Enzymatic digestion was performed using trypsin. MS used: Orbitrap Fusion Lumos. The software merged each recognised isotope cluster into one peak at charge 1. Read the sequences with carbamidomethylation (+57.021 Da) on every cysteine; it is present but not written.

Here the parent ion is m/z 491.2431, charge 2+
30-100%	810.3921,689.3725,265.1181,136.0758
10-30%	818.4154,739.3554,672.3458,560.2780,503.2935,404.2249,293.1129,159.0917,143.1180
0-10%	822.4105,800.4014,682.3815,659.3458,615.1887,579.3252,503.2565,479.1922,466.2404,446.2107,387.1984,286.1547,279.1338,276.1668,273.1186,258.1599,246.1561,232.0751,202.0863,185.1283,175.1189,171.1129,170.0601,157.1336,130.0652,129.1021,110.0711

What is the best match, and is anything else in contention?
YEWVQTR (confidence 0.99)

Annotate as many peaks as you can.
175.1189 y1 | 276.1668 y2 | 404.2249 y3 | 503.2935 y4 | 689.3725 y5 | 818.4154 y6 | 293.1129 b2 | 479.1922 b3 | 387.1984 y3-NH3 | 672.3458 y5-NH3 | 800.4014 y6-H2O | 265.1181 a2 | 258.1599 WV-CO internal | 286.1547 WV internal | 136.0758 immonium Y | 159.0917 immonium W

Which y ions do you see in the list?
y1, y2, y3, y4, y5 and y6.

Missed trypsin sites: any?
No missed cleavages.